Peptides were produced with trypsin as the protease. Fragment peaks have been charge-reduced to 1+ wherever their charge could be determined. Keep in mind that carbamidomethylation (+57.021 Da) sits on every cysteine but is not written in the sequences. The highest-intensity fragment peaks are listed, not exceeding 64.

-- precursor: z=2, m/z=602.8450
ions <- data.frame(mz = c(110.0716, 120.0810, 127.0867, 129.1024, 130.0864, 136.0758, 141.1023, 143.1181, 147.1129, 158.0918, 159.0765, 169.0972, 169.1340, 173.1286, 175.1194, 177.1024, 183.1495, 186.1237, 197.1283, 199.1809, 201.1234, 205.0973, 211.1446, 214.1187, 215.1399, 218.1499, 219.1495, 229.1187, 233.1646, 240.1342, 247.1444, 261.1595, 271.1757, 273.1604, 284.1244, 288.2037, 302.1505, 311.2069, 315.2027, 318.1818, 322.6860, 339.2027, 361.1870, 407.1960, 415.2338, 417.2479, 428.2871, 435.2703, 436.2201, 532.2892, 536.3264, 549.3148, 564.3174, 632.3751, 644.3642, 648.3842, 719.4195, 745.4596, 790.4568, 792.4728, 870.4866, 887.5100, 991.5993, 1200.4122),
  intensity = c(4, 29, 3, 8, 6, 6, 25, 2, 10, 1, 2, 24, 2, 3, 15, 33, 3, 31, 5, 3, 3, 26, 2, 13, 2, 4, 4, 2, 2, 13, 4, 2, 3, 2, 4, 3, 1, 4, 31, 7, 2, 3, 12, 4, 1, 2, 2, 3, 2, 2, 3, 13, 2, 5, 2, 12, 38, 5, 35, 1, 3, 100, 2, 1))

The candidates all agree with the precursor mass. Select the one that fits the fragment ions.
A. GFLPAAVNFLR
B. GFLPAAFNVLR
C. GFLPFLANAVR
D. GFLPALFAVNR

A fits best. The matched b and y ions number 11 for A, 9 for B, 6 for C and 7 for D.

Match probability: 0.99
Annotated peaks:
ion	m/z
immonium F	120.0810
internal PA-CO	141.1023
y1-NH3	158.0918
internal PA	169.0972
y1	175.1194
a2	177.1024
internal LP-CO	183.1495
internal VN-CO	186.1237
b2	205.0973
internal LP	211.1446
internal VN	214.1187
internal FL-CO	233.1646
internal PAA	240.1342
internal FL	261.1595
y2-NH3	271.1757
y2	288.2037
b3	318.1818
internal PAAV	339.2027
internal VNF	361.1870
b4	415.2338
y3	435.2703
y4-NH3	532.2892
y4	549.3148
y5	648.3842
y6	719.4195
y7	790.4568
y8-NH3	870.4866
y8	887.5100